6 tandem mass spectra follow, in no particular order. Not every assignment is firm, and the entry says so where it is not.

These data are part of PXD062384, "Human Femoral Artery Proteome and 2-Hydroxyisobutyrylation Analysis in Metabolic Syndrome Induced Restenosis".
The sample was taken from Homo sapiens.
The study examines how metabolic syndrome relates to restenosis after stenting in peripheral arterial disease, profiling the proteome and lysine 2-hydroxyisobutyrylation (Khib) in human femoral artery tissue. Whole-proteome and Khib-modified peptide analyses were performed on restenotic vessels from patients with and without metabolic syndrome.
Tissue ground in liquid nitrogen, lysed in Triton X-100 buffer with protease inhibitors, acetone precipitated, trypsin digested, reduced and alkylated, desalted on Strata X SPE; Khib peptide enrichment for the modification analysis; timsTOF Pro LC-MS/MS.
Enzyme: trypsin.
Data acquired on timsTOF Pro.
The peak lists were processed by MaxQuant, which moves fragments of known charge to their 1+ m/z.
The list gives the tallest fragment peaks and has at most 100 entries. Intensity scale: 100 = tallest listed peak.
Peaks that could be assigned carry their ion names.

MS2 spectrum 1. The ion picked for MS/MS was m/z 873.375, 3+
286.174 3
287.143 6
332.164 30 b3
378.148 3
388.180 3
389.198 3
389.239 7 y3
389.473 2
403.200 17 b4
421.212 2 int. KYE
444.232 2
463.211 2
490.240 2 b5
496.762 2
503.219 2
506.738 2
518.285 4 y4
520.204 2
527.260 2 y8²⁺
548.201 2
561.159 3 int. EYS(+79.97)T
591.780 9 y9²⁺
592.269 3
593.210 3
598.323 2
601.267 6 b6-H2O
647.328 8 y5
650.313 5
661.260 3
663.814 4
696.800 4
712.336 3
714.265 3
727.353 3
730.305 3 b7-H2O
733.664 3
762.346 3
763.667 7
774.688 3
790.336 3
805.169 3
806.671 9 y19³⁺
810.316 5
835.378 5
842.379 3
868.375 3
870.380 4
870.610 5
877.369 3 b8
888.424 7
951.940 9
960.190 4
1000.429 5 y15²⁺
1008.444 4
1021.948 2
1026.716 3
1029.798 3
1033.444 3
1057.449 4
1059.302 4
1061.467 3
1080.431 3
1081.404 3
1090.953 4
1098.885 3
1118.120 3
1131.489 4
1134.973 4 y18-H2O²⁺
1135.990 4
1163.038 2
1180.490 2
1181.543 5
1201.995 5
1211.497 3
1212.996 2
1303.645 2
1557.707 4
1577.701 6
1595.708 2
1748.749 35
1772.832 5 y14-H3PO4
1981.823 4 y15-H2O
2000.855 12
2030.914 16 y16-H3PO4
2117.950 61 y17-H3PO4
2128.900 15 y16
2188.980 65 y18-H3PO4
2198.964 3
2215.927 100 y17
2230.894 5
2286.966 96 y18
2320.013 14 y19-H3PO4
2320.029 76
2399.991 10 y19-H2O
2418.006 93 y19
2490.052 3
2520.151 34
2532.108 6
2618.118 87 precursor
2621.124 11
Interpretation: SLMASEEEYS(+79.97)TKEDKYEEEIK
Posterior probability: 0.60
Also possible: SLMASEEEYST(+79.97)KEDKYEEEIK, probability 0.30
These differ only in where the modification sits.

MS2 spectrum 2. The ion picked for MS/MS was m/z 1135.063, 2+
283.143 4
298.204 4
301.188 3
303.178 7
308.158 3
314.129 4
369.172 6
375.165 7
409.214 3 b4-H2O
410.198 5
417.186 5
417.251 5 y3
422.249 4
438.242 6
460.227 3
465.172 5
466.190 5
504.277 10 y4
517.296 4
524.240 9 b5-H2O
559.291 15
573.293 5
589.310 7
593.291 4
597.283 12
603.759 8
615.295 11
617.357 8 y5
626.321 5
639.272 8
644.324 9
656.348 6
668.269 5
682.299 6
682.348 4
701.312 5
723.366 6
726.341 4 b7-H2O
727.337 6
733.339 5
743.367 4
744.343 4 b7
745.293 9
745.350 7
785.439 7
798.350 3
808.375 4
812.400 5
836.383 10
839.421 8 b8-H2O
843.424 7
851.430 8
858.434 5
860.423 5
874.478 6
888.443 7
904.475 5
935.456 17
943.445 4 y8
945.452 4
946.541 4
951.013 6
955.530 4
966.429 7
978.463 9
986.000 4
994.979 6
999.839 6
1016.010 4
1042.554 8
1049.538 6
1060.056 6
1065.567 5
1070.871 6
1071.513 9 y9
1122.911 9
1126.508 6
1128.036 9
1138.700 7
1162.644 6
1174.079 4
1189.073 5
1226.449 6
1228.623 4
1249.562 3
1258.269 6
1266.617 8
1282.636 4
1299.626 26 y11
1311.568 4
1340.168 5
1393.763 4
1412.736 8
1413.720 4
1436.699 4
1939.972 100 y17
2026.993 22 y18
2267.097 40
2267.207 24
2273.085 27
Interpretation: EISPDTTLLDLQN(-17.03)NDISELR
Posterior probability: 0.15
Also possible: EISPDTTLLDLQNN(-17.03)DISELR, probability 0.15
These differ only in where the modification sits.

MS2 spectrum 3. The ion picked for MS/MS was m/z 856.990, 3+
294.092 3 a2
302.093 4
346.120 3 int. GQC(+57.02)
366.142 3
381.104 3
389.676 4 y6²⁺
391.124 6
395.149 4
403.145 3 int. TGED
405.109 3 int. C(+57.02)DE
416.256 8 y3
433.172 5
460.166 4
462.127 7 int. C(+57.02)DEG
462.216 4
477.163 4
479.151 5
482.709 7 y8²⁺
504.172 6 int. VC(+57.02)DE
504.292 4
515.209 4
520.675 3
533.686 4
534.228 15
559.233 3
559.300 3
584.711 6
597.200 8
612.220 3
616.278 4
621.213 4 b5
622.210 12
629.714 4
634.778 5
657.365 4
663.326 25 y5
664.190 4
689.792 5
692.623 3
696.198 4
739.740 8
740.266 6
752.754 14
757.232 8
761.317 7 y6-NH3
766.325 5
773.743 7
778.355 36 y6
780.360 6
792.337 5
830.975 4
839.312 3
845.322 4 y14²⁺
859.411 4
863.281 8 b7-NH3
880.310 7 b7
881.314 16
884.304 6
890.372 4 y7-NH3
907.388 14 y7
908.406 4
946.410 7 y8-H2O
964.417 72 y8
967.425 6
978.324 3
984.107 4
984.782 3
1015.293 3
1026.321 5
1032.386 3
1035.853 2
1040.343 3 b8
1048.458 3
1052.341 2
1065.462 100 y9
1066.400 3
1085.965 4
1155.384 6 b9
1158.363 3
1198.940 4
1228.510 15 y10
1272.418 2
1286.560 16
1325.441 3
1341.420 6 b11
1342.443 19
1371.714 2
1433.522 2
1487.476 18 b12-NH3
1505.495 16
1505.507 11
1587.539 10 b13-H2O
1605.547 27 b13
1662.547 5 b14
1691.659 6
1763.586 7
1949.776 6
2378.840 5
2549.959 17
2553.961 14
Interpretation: C(+119.00)VNGQC(+57.02)VC(+57.02)DEGYTGEDC(+57.02)SQLR
Posterior probability: 0.80

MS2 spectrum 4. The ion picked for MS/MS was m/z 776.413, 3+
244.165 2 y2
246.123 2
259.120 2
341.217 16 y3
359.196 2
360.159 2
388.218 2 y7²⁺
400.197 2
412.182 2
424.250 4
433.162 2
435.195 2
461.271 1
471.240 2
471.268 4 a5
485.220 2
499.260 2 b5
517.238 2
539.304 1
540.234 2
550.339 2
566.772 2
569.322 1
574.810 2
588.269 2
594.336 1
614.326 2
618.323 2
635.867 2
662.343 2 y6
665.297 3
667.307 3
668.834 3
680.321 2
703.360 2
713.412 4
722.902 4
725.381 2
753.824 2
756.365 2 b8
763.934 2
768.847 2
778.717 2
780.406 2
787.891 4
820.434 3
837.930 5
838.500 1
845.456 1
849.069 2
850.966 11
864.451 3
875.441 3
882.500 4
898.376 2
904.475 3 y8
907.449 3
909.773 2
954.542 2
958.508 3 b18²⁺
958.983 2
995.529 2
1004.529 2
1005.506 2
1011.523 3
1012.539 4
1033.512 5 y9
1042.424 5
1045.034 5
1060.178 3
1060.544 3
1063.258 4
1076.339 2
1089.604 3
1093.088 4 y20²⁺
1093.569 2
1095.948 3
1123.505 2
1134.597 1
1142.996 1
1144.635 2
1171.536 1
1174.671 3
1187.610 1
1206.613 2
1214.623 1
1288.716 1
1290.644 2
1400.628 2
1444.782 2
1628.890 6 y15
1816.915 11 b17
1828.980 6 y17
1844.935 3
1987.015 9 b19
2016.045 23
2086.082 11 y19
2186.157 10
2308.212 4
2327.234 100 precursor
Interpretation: AAVAWEAGKPLSIEEIEVAPPK, carrying a sodium ion in place of a proton (+21.982 Da) at an undetermined site
Posterior probability: 0.90

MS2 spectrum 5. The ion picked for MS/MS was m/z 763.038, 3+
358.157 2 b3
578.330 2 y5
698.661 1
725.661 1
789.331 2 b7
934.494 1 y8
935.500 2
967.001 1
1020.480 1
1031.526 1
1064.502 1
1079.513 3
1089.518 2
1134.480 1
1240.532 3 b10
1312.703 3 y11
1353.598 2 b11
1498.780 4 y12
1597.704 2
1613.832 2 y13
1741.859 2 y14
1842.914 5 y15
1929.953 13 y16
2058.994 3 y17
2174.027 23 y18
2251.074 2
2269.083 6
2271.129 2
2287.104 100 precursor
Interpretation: IN(+0.98)ESTQN(+0.98)WHQLENIGNFIK
Posterior probability: 0.85
Also possible: IN(+0.98)ESTQ(+0.98)NWHQLENIGNFIK, probability 0.10
These differ only in where the modification sits.
Intensity explained: 86%

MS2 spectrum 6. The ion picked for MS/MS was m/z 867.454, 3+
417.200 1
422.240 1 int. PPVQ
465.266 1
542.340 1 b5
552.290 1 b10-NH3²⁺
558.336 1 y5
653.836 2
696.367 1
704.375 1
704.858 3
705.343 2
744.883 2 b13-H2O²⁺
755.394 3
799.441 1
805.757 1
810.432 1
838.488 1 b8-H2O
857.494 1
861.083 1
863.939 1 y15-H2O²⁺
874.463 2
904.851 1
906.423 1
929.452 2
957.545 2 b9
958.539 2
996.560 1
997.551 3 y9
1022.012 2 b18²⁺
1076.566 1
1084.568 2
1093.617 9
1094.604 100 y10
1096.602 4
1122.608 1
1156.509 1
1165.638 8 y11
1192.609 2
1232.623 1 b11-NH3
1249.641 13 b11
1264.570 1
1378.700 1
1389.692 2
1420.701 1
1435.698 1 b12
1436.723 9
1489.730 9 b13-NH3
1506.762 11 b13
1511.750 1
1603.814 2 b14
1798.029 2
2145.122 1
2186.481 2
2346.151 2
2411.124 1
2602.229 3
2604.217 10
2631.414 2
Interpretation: KNVSINTVTYEWAPPVQN(+0.98)QALAR
Posterior probability: 0.70
Also possible: KNVSINTVTYEWAPPVQ(+0.98)NQALAR, probability 0.15
These differ only in where the modification sits.